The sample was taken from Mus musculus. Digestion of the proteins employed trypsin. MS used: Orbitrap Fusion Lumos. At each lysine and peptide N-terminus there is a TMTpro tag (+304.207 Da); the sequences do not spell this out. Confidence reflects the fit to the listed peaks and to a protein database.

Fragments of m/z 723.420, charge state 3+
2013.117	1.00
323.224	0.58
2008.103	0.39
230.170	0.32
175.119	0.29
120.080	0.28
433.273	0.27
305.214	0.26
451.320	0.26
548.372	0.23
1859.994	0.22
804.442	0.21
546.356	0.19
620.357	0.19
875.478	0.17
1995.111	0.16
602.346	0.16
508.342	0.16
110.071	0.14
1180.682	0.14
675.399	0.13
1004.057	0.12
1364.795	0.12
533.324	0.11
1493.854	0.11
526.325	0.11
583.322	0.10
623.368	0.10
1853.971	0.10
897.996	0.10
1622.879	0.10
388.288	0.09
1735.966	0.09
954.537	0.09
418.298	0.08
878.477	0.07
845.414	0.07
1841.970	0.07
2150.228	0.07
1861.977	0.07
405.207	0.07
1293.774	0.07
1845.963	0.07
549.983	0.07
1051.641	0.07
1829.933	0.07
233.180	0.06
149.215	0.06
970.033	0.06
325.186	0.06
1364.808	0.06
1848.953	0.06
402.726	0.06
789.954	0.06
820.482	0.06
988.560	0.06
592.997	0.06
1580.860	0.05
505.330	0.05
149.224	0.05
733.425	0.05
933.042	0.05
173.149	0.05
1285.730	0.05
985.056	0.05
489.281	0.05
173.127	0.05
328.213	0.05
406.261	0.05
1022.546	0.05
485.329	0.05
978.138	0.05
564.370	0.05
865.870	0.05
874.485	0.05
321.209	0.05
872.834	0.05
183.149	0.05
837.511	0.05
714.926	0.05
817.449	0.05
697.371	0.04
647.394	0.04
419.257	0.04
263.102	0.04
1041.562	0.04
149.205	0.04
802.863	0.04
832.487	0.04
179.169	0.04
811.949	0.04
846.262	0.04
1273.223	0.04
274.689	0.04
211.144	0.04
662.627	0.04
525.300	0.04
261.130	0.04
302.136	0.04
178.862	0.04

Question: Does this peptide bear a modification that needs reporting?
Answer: None to report.

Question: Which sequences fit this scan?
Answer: {"QLEEALETLKTER": "99%"}

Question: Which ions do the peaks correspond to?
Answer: {"y1+": 175.119, "b1+": 433.273, "whole tag": 305.214, "b4+": 804.442, "b2+": 546.356, "b5+": 875.478, "y7+": 1180.682, "b3+": 675.399, "y10+": 1493.854, "y6++": 526.325, "y11+": 1622.879, "y12+": 1735.966, "y3+": 405.207, "y8+": 1293.774, "y6+": 1051.641, "y9+": 1364.808, "y4-NH3+": 820.482, "b6+": 988.560, "b11++": 933.042, "y4+": 837.511, "y8++": 647.394, "y4++": 419.257, "y11++": 811.949}

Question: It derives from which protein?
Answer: Protein bicaudal D homolog 2 (Bicd2, Q921C5), residues 239 to 251.